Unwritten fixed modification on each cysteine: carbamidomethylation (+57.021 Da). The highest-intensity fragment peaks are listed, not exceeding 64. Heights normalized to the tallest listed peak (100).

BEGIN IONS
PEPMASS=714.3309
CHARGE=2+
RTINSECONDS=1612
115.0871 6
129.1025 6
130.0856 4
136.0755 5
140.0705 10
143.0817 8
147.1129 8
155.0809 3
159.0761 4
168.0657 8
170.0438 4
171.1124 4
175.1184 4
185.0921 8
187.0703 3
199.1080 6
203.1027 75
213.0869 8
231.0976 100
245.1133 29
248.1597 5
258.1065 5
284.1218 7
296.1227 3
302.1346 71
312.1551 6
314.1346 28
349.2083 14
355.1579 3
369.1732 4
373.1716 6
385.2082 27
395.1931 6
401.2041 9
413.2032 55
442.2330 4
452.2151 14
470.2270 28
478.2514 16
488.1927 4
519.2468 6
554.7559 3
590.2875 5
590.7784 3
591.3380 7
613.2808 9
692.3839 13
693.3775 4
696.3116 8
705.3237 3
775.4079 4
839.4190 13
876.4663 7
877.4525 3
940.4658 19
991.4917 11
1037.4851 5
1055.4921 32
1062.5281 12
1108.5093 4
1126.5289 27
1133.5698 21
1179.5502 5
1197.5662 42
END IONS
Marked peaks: {"231.0976": "b2", "203.1027": "a2", "302.1346": "b3", "1197.5662": "y11", "1055.4921": "y9", "1126.5289": "y10", "1133.5698": "y11-CH4SO", "940.4658": "y8", "478.2514": "y4", "349.2083": "y3", "692.3839": "y6", "839.4190": "y7", "1062.5281": "y10-CH4SO", "991.4917": "y9-CH4SO", "147.1129": "y1", "143.0817": "internal AA", "213.0869": "b2-H2O", "876.4663": "y8-CH4SO", "284.1218": "b3-H2O", "591.3380": "y5", "115.0871": "internal AA-CO", "129.1025": "y1-H2O", "373.1716": "b4", "519.2468": "y9-H2O++", "248.1597": "y2", "1037.4851": "y9-H2O", "1179.5502": "y11-H2O", "258.1065": "internal AAD", "590.2875": "y11-H2O++", "1108.5093": "y10-H2O", "130.0856": "y1-NH3", "159.0761": "internal AD-CO", "590.7784": "y11-NH3++", "705.3237": "precursor-H2O++", "187.0703": "internal AD", "355.1579": "b4-H2O"}
First choice: TEAADTM(+15.99)TLETTK 99%
Mods: oxidation on M7
Elemental formula: C57H98N14O26S
Calculated mass: 1426.6497 Da
Backbone bonds with an ion: 11 of 12
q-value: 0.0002
Residues whose order the peaks leave open: T1-E2

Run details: The sample comes from Methylocystis hydrogenophila. Experimental condition: strain: SC2; material: cells. Proteins were proteolysed with trypsin. Spectra were acquired on Q Exactive.